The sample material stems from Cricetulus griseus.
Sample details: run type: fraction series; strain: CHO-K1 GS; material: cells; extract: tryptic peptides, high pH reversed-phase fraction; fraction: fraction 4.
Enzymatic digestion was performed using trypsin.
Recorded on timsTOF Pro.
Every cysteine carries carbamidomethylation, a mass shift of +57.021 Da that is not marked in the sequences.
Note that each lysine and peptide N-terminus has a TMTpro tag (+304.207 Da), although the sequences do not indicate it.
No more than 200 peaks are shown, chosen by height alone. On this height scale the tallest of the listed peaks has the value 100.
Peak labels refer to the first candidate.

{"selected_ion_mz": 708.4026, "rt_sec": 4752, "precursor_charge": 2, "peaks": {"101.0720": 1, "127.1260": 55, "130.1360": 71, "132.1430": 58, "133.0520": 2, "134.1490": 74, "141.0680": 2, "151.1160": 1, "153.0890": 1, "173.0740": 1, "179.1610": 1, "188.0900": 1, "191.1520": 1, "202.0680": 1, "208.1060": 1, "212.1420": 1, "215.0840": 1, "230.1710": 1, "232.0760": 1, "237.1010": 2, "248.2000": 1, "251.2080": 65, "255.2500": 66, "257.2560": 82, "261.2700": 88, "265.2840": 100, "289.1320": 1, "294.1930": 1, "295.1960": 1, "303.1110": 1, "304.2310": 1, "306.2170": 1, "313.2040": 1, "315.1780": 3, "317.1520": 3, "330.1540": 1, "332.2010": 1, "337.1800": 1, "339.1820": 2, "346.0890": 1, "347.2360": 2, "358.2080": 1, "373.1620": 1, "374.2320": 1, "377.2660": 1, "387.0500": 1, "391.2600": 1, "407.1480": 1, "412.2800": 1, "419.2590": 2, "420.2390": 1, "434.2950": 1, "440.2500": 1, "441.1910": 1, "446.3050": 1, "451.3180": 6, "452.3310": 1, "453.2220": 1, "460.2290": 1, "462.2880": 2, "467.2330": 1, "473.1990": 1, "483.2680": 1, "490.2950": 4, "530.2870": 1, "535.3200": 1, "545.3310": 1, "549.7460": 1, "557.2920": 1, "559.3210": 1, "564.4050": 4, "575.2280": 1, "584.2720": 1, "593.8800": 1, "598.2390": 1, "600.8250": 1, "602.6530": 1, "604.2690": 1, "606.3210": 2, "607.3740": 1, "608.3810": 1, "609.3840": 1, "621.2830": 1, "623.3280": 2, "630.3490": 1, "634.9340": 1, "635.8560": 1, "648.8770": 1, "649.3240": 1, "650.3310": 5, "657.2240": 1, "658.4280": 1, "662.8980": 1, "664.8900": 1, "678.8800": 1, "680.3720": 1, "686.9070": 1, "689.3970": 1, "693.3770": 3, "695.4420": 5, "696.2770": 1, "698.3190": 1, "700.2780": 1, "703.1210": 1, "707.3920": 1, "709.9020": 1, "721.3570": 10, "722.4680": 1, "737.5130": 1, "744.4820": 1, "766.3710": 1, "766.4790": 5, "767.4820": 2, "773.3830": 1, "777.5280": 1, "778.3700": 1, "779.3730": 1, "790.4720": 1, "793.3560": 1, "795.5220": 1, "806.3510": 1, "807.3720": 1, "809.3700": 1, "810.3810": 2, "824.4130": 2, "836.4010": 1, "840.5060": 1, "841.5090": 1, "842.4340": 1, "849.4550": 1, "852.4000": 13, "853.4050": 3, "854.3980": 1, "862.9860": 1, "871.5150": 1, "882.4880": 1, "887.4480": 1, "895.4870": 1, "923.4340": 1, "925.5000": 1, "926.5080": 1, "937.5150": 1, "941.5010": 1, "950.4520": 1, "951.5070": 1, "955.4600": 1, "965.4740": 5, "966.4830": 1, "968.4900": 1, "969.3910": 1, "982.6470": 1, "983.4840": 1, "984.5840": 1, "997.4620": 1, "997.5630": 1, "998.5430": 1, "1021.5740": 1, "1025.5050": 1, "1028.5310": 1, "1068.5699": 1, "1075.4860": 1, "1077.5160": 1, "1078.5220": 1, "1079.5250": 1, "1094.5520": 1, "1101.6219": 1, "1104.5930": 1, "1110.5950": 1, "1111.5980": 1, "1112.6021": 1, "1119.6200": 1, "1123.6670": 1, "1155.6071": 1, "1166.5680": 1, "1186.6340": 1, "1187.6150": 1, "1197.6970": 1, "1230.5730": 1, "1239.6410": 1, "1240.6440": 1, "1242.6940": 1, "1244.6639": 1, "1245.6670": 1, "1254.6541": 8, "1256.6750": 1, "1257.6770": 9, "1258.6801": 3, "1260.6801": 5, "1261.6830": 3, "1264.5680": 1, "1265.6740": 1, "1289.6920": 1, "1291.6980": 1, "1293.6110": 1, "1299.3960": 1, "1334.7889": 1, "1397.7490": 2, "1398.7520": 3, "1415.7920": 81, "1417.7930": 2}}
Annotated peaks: y1 (451.3180), y2 (564.4050), y3 (695.4420), y4 (766.4790), y5 (926.5080), y6 (997.5630), b1 (419.2590), b2 (490.2950), b3 (650.3310), b4 (721.3570), b5 (852.4000), b6 (965.4740), y1-NH3 (434.2950), a1 (391.2600), precursor (1415.7920), tag reporter (127.1260), tag reporter (130.1360), tag reporter (132.1430), tag reporter (134.1490), y4 13C (767.4820), b5 13C (853.4050), b6 13C (966.4830)
Likeliest peptide: NACAMLK 90%
Molecular formula: C48[13C]14H108N12[15N]4O16S2
Monoisotopic mass: 1414.7922 Da
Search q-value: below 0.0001
Protein match: GDP-fucose protein O-fucosyltransferase 1 (POFUT1, P83337)
Protein's organism: Cricetulus griseus
Precursor neutral mass: 1414.791 Da
Order not fixed by the main ion series: none